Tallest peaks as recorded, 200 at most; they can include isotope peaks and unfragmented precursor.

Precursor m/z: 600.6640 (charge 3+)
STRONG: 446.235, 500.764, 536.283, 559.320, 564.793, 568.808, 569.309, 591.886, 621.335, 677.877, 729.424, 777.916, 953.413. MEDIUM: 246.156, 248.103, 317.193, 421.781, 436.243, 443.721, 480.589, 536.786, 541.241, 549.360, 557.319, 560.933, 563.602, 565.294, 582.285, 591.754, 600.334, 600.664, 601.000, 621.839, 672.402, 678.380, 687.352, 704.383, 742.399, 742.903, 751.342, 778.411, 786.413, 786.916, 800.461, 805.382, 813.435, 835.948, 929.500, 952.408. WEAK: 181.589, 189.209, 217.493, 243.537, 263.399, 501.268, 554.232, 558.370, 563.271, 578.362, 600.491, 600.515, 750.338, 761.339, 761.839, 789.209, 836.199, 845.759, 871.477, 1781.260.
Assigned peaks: 246.156 is y2 +AR, 317.193 is y3 +A, 446.235 is y4 +E, 559.320 is y5 +I, 672.402 is y6 +L, 729.424 is y7 +G, 800.461 is y8 +A, 929.500 is y9 +E, 557.319 is y10²⁺ +K[+56.0262], 687.352 is b6, 871.477 is b7 +K[+56.0262], 436.243 is b7²⁺, 500.764 is b8²⁺ +E, 536.283 is b9²⁺ +A, 564.793 is b10²⁺ +G, 621.335 is b11²⁺ +L, 677.877 is b12²⁺ +I, 742.399 is b13²⁺ +E, 777.916 is b14²⁺ +A, 813.435 is b15²⁺ +A, 600.664 is parent³⁺, 501.268 is b8²⁺ 13C, 536.786 is b9²⁺ 13C, 565.294 is b10²⁺ 13C, 601.000 is parent³⁺ 13C, 621.839 is b11²⁺ 13C, 678.380 is b12²⁺ 13C, 742.903 is b13²⁺ 13C, 778.411 is b14²⁺ 13C
Hits:
* HHLDALK[+56.0262]EAGLIEAAR, probability 90%
Modified residues: propionylation on K7
Theoretical neutral mass: 1798.9690 Da
Share of listed intensity explained: 57%
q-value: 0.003
Residues the ladder does not order: H1-L6

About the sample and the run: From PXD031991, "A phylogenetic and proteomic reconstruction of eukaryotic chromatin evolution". Conditions of this sample: organism: Acanthamoeba castellanii; extract: acid-extracted histones. Proteins were proteolysed with trypsin. Data were collected with CID fragmentation on Orbitrap Fusion Lumos.